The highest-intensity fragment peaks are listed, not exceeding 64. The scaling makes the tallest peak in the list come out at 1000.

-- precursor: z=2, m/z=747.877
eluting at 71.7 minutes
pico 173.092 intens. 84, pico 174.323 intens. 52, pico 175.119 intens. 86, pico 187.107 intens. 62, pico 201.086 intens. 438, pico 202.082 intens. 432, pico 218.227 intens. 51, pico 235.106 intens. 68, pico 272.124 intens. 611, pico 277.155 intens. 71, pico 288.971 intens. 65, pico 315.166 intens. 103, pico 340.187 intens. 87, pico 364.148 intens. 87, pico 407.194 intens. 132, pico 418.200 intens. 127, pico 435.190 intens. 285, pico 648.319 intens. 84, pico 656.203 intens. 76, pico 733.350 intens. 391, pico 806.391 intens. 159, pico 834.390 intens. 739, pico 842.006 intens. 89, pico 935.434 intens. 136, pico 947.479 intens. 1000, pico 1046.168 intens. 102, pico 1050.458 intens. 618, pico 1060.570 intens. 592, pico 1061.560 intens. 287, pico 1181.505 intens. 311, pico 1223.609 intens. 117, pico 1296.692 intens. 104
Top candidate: AEAYILTK(cm)EEGGR (more likely than not, 75%) or something else (less likely, 25%)
Assigned peaks: 175.12 y1, 418.20 y4, 733.35 y6, 834.39 y7, 947.48 y8, 1060.57 y9, 1223.61 y10, 201.09 b2, 272.12 b3, 435.19 b4, 173.09 a2, 407.19 a4, 235.11 int. AY, 277.16 int. YI, 364.15 int. EAY

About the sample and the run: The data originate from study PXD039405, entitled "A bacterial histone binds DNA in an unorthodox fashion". The sample: organism: Bdellovibrio bacteriovorus; material: cells; extract: whole cell extract; method: Q Exactive, HCD, 120 min gradient. Proteins were digested with trypsin. Tandem mass spectra were obtained by HCD.